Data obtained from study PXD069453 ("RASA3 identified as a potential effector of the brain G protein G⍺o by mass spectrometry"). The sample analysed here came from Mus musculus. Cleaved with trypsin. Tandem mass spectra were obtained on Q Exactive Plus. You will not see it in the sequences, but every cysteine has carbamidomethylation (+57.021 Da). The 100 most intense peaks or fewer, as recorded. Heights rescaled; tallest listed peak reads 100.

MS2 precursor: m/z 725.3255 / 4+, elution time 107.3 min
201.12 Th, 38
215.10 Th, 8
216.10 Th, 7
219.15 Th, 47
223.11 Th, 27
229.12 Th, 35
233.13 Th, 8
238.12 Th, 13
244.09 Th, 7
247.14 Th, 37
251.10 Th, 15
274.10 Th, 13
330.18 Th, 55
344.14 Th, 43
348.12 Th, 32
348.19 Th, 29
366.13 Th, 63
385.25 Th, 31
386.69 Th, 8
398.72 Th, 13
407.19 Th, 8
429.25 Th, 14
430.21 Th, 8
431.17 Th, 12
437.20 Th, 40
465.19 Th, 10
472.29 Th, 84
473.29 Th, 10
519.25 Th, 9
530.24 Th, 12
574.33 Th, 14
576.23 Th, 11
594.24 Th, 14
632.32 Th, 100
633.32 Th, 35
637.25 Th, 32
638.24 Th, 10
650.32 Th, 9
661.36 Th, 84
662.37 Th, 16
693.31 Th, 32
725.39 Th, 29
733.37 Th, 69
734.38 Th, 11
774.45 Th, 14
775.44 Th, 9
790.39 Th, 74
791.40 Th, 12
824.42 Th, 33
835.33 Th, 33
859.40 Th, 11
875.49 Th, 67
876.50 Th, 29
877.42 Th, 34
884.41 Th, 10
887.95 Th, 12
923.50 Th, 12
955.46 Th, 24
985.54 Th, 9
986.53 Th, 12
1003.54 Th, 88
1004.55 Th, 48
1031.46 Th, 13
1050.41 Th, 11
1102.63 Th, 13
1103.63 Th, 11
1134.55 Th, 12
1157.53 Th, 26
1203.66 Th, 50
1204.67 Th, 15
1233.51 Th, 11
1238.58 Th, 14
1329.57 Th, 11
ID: YSDVEVPASVTGHSFASDGDSGTCSPLR
Probability correct: 0.90
Mods: only the fixed ones | Formula: C121H184N34O47S | Calculated monoisotopic mass: 2897.2774 Da | Backbone bonds with an ion: 11 of 27 | Neutral mass: 2897.273 Da
Marked peaks:
y3: 385.25
y4: 472.29
y5: 632.32
y6: 733.37
y7: 790.39
y8: 877.42
b2: 251.10
b3: 366.13
b4: 465.19
b5: 594.24
b6: 693.31
y7-H2O++: 386.69
y8-H2O++: 430.21
y10-H2O: 1031.46
y12-H2O: 1233.51
b3-H2O: 348.12
b5-H2O: 576.23
a2: 223.11
a4: 437.20
int. ASD: 274.10
int. DVE: 344.14
int. SDVE: 431.17
y4 isotope: 473.29
y5 isotope: 633.32
Probably co-isolated: FVTVQTISGTGALR, charge 2, m/z 725.41; its peaks: b2 247.14, b3 348.19, y6 574.33, y7 661.36, y8 774.45, y9 875.49, y10 1003.54, y11 1102.63